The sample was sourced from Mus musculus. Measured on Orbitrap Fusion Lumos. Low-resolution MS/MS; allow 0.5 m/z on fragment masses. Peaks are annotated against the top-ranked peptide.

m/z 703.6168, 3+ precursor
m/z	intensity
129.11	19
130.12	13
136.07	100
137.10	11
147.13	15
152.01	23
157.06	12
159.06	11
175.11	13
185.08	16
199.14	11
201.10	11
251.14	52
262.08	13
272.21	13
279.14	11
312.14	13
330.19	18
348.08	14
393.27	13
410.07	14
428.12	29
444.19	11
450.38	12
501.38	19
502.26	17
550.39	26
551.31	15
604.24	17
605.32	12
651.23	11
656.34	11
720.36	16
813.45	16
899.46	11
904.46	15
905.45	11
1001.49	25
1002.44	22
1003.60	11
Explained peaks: y1 147.13 | y2 262.08 | y5 651.23 | y9++ 550.39 | b2 279.14 | b3 393.27 | y1-H2O 129.11 | y6-H3PO4 720.36 | y8-H3PO4 904.46 | y9-H3PO4 1001.49 | y9-H3PO4++ 501.38 | b6-H2O 604.24 | a2 251.14 | Imm-Y 136.07
Putative IDs:
1. DYNASASTISPPSS(+79.97)MEEDK: 0.70
2. DYNASASTISPPS(+79.97)SMEEDK: 0.25
Protein: Microtubule-associated protein 1B (Map1b, P14873)
Residues: 1195-1213
Neutral mass: 2107.829 Da